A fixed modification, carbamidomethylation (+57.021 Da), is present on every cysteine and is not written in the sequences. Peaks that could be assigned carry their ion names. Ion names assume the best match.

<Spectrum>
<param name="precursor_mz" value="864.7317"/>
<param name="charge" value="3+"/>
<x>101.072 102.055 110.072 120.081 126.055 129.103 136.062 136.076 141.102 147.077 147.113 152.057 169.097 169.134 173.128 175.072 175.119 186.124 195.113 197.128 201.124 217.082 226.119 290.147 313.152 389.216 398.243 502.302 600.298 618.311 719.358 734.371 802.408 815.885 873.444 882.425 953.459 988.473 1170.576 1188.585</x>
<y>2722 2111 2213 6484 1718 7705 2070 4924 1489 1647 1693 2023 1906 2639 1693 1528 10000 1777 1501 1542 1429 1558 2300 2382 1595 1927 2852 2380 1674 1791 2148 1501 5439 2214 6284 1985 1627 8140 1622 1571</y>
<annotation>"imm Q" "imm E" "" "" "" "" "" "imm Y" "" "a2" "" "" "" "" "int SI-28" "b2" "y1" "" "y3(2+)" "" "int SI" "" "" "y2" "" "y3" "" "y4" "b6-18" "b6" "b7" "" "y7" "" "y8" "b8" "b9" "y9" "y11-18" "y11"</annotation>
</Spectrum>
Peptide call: SSSDKLTYAQS(+79.97)GVSIDAGNELVDR
Assignment confidence: leaning
Alternative assignments: SSSDKLTYAQSGVS(+79.97)IDAGNELVDR - doubtful
The doubt is over which residue is modified.

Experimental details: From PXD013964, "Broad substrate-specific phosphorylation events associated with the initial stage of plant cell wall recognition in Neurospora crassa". The sample originates from Neurospora crassa. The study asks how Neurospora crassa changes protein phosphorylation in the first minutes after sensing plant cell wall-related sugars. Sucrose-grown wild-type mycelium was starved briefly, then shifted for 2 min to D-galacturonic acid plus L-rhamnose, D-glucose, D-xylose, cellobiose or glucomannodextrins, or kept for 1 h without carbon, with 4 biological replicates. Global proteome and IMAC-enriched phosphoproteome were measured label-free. Sample conditions: strain: FGSC 2489; genotype: wild type; medium: Vogel's salts, pre-grown on 2% sucrose; treatment: D-galacturonic acid + L-rhamnose; dose: 1 mM each; time: 2 minute; extract: IMAC phosphopeptide enrichment. Analysis was carried out on Q Exactive.